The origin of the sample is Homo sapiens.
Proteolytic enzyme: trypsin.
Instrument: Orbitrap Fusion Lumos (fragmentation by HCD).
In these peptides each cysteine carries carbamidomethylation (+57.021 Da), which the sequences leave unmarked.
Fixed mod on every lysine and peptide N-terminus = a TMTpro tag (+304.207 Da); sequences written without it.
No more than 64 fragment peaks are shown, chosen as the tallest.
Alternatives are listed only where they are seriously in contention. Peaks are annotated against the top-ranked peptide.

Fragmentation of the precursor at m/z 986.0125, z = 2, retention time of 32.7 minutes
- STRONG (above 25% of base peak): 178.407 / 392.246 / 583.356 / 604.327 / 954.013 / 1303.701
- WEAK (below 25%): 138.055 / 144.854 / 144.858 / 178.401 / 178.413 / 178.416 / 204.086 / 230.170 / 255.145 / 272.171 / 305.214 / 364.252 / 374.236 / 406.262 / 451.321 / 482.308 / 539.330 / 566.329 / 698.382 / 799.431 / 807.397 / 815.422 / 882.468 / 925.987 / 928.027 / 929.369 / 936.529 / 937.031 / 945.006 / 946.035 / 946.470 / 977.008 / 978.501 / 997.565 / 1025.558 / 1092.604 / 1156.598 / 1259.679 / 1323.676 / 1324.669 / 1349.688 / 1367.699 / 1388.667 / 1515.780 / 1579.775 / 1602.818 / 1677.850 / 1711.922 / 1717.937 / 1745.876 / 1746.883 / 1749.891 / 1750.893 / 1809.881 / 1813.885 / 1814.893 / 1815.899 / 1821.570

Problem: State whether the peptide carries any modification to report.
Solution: Yes. Mods: oxidation on M8.

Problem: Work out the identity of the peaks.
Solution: [(255.145, "y2-NH3"), (272.171, "y2"), (305.214, "cleaved tag"), (364.252, "a1"), (392.246, "b1"), (482.308, "y4"), (566.329, "y5-NH3"), (583.356, "y5"), (604.327, "b3"), (698.382, "y6"), (799.431, "y7"), (815.422, "b5"), (882.468, "y8-CH4SO"), (946.470, "y8"), (954.013, "precursor-CH4SO^2"), (977.008, "precursor-H2O^2"), (997.565, "a7"), (1025.558, "b7"), (1092.604, "y10-CH4SO"), (1156.598, "y10"), (1303.701, "y12-CH4SO"), (1324.669, "b10-CH4SO"), (1349.688, "y12-H2O"), (1367.699, "y12"), (1388.667, "b10"), (1515.780, "y14-CH4SO"), (1579.775, "y14")]

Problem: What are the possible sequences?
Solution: SPDPNPIM[+15.9949]TDTPIPR
Probability correct: 0.99